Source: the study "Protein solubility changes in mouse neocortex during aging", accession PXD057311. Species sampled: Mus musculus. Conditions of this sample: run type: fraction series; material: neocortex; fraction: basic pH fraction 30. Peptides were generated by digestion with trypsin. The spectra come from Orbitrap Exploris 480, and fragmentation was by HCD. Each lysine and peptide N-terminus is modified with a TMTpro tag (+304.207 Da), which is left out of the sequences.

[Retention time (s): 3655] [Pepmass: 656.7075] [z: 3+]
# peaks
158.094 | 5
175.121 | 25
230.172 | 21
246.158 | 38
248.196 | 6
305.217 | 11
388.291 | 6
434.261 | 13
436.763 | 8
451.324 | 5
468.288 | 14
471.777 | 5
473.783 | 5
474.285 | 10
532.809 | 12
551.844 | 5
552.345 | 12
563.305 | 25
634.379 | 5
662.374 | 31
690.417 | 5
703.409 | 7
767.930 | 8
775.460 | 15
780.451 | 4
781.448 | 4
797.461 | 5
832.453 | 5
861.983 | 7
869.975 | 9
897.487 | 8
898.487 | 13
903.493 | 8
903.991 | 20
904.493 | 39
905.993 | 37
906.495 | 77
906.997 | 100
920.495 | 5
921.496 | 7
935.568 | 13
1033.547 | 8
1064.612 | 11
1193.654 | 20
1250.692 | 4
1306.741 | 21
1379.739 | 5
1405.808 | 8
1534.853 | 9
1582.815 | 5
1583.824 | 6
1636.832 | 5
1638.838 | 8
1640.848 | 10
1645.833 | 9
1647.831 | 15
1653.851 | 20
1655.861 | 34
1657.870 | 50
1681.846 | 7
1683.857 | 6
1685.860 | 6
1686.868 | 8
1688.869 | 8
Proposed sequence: EEVLEEGAKEAR
Confidence: 99%
Runners-up: none in contention
Elemental formula: C72[13C]14H144N18[15N]4O29
Calculated mass: 1967.0821 Da
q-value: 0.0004
Protein: Microtubule-associated protein 1A (Map1a, Q9QYR6)
Location: 338-349
Protein's organism: Mus musculus
Observed mass: 1967.101 Da
Peak annotations: 158.094 is y1-NH3, 175.121 is y1, 246.158 is y2, 305.217 is whole tag, 434.261 is b1, 468.288 is y6^2, 532.809 is y7^2, 563.305 is b2, 634.379 is a3, 662.374 is b3, 690.417 is internal EGAK, 703.409 is y10^2, 767.930 is y11^2, 775.460 is b4, 797.461 is b9^2, 861.983 is b10^2, 935.568 is y6, 1033.547 is b6, 1064.612 is y7, 1193.654 is y8, 1306.741 is y9, 1405.808 is y10, 1534.853 is y11